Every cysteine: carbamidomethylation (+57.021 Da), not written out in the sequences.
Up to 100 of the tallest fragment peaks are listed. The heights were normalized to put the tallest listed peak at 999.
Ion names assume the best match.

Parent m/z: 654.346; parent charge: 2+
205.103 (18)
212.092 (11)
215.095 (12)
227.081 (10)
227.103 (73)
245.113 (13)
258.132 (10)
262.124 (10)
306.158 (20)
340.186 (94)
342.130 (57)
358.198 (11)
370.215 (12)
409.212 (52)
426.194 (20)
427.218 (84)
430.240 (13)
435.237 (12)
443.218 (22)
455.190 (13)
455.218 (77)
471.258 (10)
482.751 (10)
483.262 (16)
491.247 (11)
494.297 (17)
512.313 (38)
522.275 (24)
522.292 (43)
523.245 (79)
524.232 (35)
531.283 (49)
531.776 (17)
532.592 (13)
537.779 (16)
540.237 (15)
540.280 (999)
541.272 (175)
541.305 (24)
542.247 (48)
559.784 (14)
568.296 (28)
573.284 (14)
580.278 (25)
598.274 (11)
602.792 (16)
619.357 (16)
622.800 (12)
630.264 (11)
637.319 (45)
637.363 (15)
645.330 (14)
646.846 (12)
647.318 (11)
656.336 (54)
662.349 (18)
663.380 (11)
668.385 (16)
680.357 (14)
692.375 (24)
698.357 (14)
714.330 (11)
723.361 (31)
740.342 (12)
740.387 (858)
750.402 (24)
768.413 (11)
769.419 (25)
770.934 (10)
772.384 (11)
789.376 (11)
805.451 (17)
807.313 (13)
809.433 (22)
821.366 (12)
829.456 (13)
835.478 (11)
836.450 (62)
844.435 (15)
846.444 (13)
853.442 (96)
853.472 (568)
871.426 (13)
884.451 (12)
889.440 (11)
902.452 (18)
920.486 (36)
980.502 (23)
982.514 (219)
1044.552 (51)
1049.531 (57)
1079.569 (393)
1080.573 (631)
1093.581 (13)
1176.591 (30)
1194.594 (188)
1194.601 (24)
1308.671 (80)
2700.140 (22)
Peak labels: y2 = 306.158; y3 = 443.218; y6 = 740.387; y7 = 853.472; y8 = 982.514; y9 = 1079.569; y10 = 1194.594; b4 = 455.218; b5 = 568.296; b7 = 768.413; y3-NH3 = 426.194; y4-NH3 = 523.245; y6-NH3 = 723.361; y7-NH3 = 836.450; y8-H2O++ = 482.751; y9-H2O++ = 531.283; y9-NH3++ = 531.776; y10-H2O = 1176.591; b6-H2O = 637.319; b7-H2O = 750.402; a4 = 427.218; PE internal = 227.103; PEL internal = 340.186; DPE internal = 342.130; SLPH internal = 435.237
Peptide candidates:
* IDPELSLPHMR (99%)
Modified residues: none
Formula: C57H94N16O17S
Observed mass: 1306.677 Da
Stretches of unproven order: S6-L7, M10-R11

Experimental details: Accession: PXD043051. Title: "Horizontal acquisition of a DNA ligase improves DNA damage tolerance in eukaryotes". Sampled organism(s): Adineta vaga. Recorded for this sample: material: whole animal soluble protein extract. The digesting enzyme was trypsin. Measured on timsTOF Pro.